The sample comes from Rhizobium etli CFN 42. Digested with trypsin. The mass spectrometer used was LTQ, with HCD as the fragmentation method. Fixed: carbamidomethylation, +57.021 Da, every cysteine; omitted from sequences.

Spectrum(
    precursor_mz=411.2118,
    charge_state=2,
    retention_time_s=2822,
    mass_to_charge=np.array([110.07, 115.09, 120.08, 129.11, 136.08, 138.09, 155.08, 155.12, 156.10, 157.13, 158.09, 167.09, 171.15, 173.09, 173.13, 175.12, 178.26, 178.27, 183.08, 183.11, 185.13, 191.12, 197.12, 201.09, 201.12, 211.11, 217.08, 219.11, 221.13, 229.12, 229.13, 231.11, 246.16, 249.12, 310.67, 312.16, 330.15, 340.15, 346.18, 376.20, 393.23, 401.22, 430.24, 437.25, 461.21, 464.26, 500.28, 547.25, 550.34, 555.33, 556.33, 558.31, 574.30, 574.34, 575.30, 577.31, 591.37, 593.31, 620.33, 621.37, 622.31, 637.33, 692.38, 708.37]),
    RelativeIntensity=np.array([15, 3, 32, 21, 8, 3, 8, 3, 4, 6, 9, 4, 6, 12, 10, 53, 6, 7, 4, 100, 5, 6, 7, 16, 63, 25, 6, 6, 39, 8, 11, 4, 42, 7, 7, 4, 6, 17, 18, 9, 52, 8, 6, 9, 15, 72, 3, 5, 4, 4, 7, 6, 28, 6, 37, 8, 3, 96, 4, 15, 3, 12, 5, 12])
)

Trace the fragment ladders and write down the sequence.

In neutral form, the 2+ precursor at m/z 411.2118 has a mass of 820.409 Da.

y series, C-terminal residue first, counted from water plus a proton (19.018):
y1 175.12: +156.10 = R
y2 246.16: +71.04 = A
y3 393.23: +147.07 = F
y4 464.26: +71.03 = A
y5 593.31: +129.05 = E
y6 692.38: +99.07 = V
Between the last y ion and the whole peptide (MH+): 129.04 = E

The matched peptide is EVEAFAR, calculated mass 820.408 Da.

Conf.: 0.99
Interpreted peaks:
  175.12 y1
  246.16 y2
  393.23 y3
  464.26 y4
  593.31 y5
  692.38 y6
  229.12 b2
  158.09 y1-NH3
  229.13 y2-NH3
  376.20 y3-NH3
  575.30 y5-H2O
  211.11 b2-H2O
  340.15 b3-H2O
  201.12 a2
  173.09 internal-EA-CO
  183.08 internal-EA-H2O
  191.12 internal-AF-CO
  201.09 internal-EA
  219.11 internal-AF
  120.08 immonium F